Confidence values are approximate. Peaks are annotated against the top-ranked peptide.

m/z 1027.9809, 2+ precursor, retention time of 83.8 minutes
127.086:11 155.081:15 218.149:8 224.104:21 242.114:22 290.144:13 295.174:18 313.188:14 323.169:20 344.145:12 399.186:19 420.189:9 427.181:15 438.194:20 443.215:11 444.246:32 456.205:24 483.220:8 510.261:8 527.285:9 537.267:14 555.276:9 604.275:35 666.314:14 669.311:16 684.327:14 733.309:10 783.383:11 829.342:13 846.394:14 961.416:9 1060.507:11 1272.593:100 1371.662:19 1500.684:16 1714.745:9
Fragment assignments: 127.09 is a2; 155.08 is b2; 218.15 is y2; 224.10 is b3-H2O; 242.11 is b3; 323.17 is b4-H2O; 344.15 is int(DVE); 399.19 is int(PSVD); 427.18 is int(PDVD); 438.19 is b5-H2O; 443.22 is int(VDVE); 444.25 is y4; 456.21 is b5; 527.29 is a6; 537.27 is b6-H2O; 555.28 is b6; 604.28 is y5; 666.31 is b7-H2O; 669.31 is int(PDVDLE); 684.33 is b7; 733.31 is y6; 783.38 is b8; 846.39 is y7; 961.42 is y8; 1060.51 is y9; 1272.59 is y11; 1371.66 is y12; 1500.68 is y13
Best match: GPSVDVEVPDVDLEC[+57.0215]PEAK (secure)
Modifications: carbamidomethylation on C15 | Chemical formula: C87H139N21O34S | Error: -2.0 ppm | Share of listed intensity explained: 85% | Cleavages seen: 13 of 18 | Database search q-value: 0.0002 | Organism: Rattus norvegicus

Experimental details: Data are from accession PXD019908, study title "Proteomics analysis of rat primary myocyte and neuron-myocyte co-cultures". Material from Rattus norvegicus was analysed. Experimental condition: material: neonatal cardiomyocyte and sympathetic neuron co-culture cells; treatment: co-culture with sympathetic stellate neurons. Protein cleavage by trypsin. The mass spectrometer used for acquisition was Q Exactive.